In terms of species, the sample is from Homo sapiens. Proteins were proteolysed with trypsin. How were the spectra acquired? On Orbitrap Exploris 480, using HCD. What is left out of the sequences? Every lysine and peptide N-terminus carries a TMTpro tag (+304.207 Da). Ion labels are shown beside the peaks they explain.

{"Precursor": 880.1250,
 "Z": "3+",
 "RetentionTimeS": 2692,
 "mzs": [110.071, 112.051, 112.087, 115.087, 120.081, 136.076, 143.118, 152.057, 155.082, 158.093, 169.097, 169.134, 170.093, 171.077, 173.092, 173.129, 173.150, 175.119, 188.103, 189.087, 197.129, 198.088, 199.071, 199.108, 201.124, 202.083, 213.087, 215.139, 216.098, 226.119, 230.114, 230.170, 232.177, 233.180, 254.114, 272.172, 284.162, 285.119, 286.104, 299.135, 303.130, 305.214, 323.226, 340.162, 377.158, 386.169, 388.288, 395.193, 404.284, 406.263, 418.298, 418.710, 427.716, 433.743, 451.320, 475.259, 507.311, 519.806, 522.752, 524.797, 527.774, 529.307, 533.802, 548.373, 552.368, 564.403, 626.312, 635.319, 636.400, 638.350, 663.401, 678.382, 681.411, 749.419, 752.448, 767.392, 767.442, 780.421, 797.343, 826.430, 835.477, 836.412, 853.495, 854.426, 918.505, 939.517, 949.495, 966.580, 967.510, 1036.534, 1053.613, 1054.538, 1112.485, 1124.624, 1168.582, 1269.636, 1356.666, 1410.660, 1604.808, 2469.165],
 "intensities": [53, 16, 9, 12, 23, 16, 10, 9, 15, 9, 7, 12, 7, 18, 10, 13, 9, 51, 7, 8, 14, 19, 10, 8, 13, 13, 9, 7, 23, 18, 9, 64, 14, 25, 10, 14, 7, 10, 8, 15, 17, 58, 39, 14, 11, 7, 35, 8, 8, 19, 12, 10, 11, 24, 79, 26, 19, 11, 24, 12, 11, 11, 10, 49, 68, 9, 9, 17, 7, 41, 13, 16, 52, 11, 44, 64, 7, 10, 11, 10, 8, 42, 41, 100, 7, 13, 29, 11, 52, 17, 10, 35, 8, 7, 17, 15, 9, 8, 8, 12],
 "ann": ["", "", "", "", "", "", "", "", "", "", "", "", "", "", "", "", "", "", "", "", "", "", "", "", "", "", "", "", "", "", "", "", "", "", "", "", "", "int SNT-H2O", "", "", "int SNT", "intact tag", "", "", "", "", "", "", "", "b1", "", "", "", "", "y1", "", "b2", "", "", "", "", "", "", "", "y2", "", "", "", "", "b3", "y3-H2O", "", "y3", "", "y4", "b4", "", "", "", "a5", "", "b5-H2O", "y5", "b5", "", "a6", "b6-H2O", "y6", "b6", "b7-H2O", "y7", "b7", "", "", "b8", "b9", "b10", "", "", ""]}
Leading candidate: TTMESISNTSTQSLTAETK (confident, 99%)
Mass error: -5.0 ppm
Share of listed intensity explained: 45%
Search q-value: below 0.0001
Protein: TATA element modulatory factor (TMF1, P82094)
Species: Homo sapiens
Neutral mass: 2637.353 Da
Stretches of unproven order: T11-Q12